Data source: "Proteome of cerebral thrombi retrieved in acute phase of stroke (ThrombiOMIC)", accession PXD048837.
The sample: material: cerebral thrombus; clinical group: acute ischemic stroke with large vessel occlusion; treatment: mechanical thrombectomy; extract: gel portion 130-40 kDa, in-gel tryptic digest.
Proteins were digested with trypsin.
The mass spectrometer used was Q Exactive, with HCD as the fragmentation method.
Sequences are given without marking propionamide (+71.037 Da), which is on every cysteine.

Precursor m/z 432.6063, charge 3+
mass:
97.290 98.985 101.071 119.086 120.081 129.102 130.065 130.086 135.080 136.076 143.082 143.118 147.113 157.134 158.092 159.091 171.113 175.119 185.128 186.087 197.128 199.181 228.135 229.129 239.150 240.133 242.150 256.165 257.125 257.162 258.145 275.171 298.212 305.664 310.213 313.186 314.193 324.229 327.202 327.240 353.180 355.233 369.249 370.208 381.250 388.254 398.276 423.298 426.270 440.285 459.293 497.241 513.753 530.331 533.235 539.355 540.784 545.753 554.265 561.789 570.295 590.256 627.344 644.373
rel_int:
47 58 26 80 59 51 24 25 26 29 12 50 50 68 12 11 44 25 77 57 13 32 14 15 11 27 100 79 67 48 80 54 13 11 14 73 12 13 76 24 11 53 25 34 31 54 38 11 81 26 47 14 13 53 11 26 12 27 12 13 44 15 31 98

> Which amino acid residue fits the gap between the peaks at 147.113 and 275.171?
The separation is 128.058, consistent with glutamine (Q) at residue mass 128.059.

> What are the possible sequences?
LAAVALINAAIQK, probability 0.99

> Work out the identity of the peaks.
147.113: y1, 275.171: y2, 388.254: y3, 459.293: y4, 530.331: y5, 644.373: y6, 185.128: b2, 256.165: b3, 355.233: b4, 426.270: b5, 539.355: b6, 129.102: y1-H2O, 130.086: y1-NH3, 257.162: y2-H2O, 258.145: y2-NH3, 627.344: y6-NH3, 157.134: a2, 327.240: a4, 398.276: a5, 242.150: int(AAV), 257.125: int(NAA), 298.212: int(ALI), 313.186: int(AIQ), 370.208: int(INAA), 101.071: Q immonium